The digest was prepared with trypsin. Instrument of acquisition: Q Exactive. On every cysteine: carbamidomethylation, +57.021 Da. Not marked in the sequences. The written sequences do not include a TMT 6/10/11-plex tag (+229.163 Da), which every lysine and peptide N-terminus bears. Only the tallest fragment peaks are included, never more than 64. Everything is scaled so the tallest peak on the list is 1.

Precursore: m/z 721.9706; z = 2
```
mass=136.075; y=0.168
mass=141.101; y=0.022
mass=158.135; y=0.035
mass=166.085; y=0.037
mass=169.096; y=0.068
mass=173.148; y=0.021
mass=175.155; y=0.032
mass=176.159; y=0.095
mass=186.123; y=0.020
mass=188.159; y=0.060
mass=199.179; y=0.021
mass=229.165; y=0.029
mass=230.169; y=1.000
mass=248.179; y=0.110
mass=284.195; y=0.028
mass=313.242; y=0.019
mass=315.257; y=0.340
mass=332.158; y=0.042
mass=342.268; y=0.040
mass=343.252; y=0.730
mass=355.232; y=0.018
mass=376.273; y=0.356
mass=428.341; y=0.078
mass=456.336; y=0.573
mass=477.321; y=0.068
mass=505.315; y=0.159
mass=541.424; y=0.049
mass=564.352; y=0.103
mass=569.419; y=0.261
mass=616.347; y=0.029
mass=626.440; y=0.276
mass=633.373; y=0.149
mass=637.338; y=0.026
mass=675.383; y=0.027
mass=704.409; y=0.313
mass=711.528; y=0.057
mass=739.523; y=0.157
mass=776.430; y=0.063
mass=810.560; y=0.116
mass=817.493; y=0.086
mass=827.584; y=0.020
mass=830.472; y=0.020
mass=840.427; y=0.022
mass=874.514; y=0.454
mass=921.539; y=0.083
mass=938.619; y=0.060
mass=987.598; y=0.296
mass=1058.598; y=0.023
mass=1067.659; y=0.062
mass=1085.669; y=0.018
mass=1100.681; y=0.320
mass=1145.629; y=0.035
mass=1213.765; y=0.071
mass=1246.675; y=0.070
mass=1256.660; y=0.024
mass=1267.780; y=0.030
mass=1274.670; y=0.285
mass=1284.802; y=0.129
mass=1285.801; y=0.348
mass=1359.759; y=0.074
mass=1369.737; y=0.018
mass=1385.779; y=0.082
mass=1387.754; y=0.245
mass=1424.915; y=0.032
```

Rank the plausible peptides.
IIIGIAQEK
Posterior probability: 0.99

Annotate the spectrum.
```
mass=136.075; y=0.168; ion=none
mass=141.101; y=0.022; ion=none
mass=158.135; y=0.035; ion=none
mass=166.085; y=0.037; ion=none
mass=169.096; y=0.068; ion=none
mass=173.148; y=0.021; ion=none
mass=175.155; y=0.032; ion=none
mass=176.159; y=0.095; ion=none
mass=186.123; y=0.020; ion=none
mass=188.159; y=0.060; ion=none
mass=199.179; y=0.021; ion=none
mass=229.165; y=0.029; ion=none
mass=230.169; y=1.000; ion=tag ion
mass=248.179; y=0.110; ion=none
mass=284.195; y=0.028; ion=internal IIG
mass=313.242; y=0.019; ion=none
mass=315.257; y=0.340; ion=a1
mass=332.158; y=0.042; ion=none
mass=342.268; y=0.040; ion=none
mass=343.252; y=0.730; ion=b1
mass=355.232; y=0.018; ion=internal IGIA
mass=376.273; y=0.356; ion=y1
mass=428.341; y=0.078; ion=a2
mass=456.336; y=0.573; ion=b2
mass=477.321; y=0.068; ion=none
mass=505.315; y=0.159; ion=y2
mass=541.424; y=0.049; ion=a3
mass=564.352; y=0.103; ion=none
mass=569.419; y=0.261; ion=b3
mass=616.347; y=0.029; ion=y3-NH3
mass=626.440; y=0.276; ion=b4
mass=633.373; y=0.149; ion=y3
mass=637.338; y=0.026; ion=none
mass=675.383; y=0.027; ion=none
mass=704.409; y=0.313; ion=y4
mass=711.528; y=0.057; ion=a5
mass=739.523; y=0.157; ion=b5
mass=776.430; y=0.063; ion=none
mass=810.560; y=0.116; ion=b6
mass=817.493; y=0.086; ion=y5
mass=827.584; y=0.020; ion=none
mass=830.472; y=0.020; ion=none
mass=840.427; y=0.022; ion=none
mass=874.514; y=0.454; ion=y6
mass=921.539; y=0.083; ion=none
mass=938.619; y=0.060; ion=b7
mass=987.598; y=0.296; ion=y7
mass=1058.598; y=0.023; ion=none
mass=1067.659; y=0.062; ion=b8
mass=1085.669; y=0.018; ion=none
mass=1100.681; y=0.320; ion=y8
mass=1145.629; y=0.035; ion=none
mass=1213.765; y=0.071; ion=none
mass=1246.675; y=0.070; ion=none
mass=1256.660; y=0.024; ion=none
mass=1267.780; y=0.030; ion=none
mass=1274.670; y=0.285; ion=none
mass=1284.802; y=0.129; ion=none
mass=1285.801; y=0.348; ion=none
mass=1359.759; y=0.074; ion=none
mass=1369.737; y=0.018; ion=none
mass=1385.779; y=0.082; ion=none
mass=1387.754; y=0.245; ion=none
mass=1424.915; y=0.032; ion=none
```

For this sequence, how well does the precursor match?
The calculated value is m/z 721.9710, and the resulting error is -0.5 ppm.

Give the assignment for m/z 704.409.
The ion observed at m/z 704.409 is y4. It represents the last 4 residues (AQEK), charge 1+.

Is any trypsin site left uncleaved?
No, none.